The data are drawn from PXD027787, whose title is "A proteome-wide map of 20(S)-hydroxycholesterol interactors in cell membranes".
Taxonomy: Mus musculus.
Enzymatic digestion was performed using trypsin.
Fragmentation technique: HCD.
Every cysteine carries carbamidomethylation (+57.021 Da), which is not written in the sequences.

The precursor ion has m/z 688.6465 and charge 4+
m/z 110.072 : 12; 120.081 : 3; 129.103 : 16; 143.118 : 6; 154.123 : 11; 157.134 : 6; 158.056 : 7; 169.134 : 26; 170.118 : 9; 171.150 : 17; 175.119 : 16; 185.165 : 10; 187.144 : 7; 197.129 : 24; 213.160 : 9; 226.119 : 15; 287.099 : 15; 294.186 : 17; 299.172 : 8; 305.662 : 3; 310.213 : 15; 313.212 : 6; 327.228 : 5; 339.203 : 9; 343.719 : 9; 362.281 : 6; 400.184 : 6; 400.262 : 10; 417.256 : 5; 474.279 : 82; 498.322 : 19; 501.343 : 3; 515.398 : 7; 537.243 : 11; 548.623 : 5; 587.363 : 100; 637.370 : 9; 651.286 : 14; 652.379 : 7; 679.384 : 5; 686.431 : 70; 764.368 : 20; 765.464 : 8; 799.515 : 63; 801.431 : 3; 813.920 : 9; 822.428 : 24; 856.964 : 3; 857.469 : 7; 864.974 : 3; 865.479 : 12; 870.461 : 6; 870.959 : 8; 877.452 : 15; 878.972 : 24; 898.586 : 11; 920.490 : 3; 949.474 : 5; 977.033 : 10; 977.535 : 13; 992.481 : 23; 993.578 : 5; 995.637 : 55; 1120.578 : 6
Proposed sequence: (+43.01)-NELHNLLDKPQLQGIPVLVLGNKR (0.90)
Mods: carbamylation on the N-terminus; Formula: C122H207N37O35; Mass error: +0.5 ppm; Matched intensity: 83%; Cleavages seen: 18 of 23; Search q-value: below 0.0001; Observed mass: 2750.557 Da; Order not shown by the fragments: P10-G14, N22-K23
Peak annotations: 110.07 is immonium H | 158.06 is b1 | 169.13 is int. PV-28 | 175.12 is y1 | 185.17 is int. VL-28 | 197.13 is int. PV | 213.16 is int. VL | 226.12 is int. PQ | 287.10 is b2 | 294.19 is y5(2+) | 299.17 is int. LQG | 310.21 is int. IPV | 339.20 is int. PQL | 343.72 is y6(2+) | 400.18 is b3 | 400.26 is y7(2+) | 417.26 is y3 | 474.28 is y4 | 498.32 is y9(2+) | 537.24 is b4 | 548.62 is b14(3+) | 587.36 is y5 | 637.37 is int. PQLQGI | 651.29 is b5 | 686.43 is y6 | 764.37 is b6 | 799.52 is y7 | 813.92 is b14-17(2+) | 822.43 is b14(2+) | 870.46 is b15-17(2+) | 870.96 is b15-17(2+) isotope | 877.45 is b7 | 878.97 is b15(2+) | 898.59 is y8 | 977.03 is b17(2+) | 977.54 is b17(2+) isotope | 992.48 is b8 | 995.64 is y9 | 1120.58 is b9